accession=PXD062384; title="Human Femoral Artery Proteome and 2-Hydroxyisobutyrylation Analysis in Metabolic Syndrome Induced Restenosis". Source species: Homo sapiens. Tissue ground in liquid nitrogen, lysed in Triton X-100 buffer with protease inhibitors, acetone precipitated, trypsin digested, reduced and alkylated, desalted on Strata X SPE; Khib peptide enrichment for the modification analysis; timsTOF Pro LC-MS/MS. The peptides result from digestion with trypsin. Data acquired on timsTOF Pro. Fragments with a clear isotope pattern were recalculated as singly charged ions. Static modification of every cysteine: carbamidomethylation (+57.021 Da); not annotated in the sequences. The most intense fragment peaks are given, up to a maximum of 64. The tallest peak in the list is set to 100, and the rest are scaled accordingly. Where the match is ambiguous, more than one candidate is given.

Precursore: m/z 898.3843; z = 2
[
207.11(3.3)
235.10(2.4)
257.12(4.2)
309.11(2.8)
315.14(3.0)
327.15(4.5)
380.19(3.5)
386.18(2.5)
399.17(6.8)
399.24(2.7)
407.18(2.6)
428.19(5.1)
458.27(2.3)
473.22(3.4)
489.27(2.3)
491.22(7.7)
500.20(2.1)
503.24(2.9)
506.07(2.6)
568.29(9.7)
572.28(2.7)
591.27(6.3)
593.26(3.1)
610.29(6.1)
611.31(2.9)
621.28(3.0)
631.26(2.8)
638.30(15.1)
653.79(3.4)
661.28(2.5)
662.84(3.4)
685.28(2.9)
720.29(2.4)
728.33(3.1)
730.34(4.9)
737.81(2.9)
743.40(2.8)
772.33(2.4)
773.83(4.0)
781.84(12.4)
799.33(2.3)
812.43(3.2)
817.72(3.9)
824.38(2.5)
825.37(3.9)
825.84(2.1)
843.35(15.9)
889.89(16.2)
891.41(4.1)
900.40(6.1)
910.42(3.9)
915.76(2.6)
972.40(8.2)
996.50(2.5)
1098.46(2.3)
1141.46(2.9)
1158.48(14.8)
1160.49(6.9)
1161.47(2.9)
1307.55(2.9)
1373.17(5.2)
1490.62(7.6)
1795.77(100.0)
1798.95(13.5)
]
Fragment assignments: 568.29 y4 | 728.33 y5 | 843.35 y6 | 972.40 y7 | 1158.48 y8 | 1490.62 y11 | 235.10 b2 | 491.22 b5 | 638.30 b6 | 824.38 b7 | 1141.46 y8-NH3 | 772.33 y12-H2O(2+) | 473.22 b5-H2O | 621.28 b6-NH3 | 207.11 a2 | 889.89 precursor-NH3(2+) | 1795.77 precursor | 257.12 int. AGQ
Best match: FSAGQFWEDCQQHR
Est. probability: 0.99
Mods: only the fixed ones
Calculated monoisotopic mass: 1794.7533 Da
Mass error: +0.4 ppm
Explained intensity: 55%
Bonds covered: 8 of 13
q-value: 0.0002
Taxon: Homo sapiens
Measured neutral mass: 1794.754 Da